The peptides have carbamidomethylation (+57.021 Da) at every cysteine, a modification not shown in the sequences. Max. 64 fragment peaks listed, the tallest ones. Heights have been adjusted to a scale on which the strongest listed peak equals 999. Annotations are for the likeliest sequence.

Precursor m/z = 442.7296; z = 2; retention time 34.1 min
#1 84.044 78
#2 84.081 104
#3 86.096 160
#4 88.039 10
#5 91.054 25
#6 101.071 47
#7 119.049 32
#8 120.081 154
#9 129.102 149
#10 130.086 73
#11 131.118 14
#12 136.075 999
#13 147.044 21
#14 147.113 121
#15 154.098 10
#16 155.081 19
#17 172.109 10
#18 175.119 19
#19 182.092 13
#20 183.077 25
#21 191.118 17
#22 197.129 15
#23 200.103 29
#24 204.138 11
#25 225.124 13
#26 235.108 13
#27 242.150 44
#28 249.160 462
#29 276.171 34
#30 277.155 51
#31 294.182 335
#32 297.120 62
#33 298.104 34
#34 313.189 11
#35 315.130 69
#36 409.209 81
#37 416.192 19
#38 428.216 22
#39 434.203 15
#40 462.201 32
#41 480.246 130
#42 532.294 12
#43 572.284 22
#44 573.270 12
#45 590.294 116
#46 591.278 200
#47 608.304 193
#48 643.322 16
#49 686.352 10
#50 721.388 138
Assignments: 147.113 = y_1, 294.182 = y_2, 409.209 = y_3, 480.246 = y_4, 608.304 = y_5, 721.388 = y_6, 277.155 = b_2, 591.278 = b_5, 129.102 = y_1-H2O, 130.086 = y_1-NH3, 276.171 = y_2-H2O, 590.294 = y_5-H2O, 573.270 = b_5-H2O, 249.160 = a_2, 172.109 = internal QA-CO, 200.103 = internal QA, 242.150 = internal LQ, 313.189 = internal LQA, 315.130 = internal QAD, 428.216 = internal LQAD, 462.201 = internal QADF, 84.044 = imm. Q-NH3, 84.081 = imm. K-NH3, 86.096 = imm. L/I, 88.039 = imm. D, 101.071 = imm. Q, 120.081 = imm. F, 136.075 = imm. Y
ID: YLQADFK (secure)
PTMs: none | Molecular formula: C42H61N9O12 | Error: +0.8 ppm | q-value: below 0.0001 | Protein match: Beta-amylase (KIW84_057397, A0A9D5AMU4) | Protein's organism: Pisum sativum | Observed mass: 883.445 Da

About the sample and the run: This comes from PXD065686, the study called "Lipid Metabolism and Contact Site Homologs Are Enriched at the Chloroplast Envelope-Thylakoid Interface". organism=Lathyrus oleraceus. Protease for the digest: trypsin. The mass spectrometer used for acquisition was Orbitrap Eclipse.